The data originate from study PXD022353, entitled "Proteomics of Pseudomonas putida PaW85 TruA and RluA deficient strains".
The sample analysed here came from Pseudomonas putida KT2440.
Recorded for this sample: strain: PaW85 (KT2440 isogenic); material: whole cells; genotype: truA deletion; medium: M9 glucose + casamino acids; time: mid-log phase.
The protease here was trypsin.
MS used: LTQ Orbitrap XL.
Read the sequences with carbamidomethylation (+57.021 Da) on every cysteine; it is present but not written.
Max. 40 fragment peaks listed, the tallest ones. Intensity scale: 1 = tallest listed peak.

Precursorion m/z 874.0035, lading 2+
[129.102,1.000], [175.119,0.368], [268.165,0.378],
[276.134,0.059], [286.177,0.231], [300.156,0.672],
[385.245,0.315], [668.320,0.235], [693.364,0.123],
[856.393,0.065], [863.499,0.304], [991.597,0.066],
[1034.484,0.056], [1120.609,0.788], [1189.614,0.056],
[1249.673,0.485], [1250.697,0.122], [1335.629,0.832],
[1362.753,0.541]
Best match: VSVVLEEKYLELAVR (0.45); or VSVVIEEKYLELAVR (0.45)
Observed mass: 1745.992 Da
Interpreted peaks under the best match: 1362.75 y11, 1249.67 y10, 268.17 b3-H2O, 175.12 y1, 385.25 b4, 863.50 y7, 286.18 b3, 991.60 y8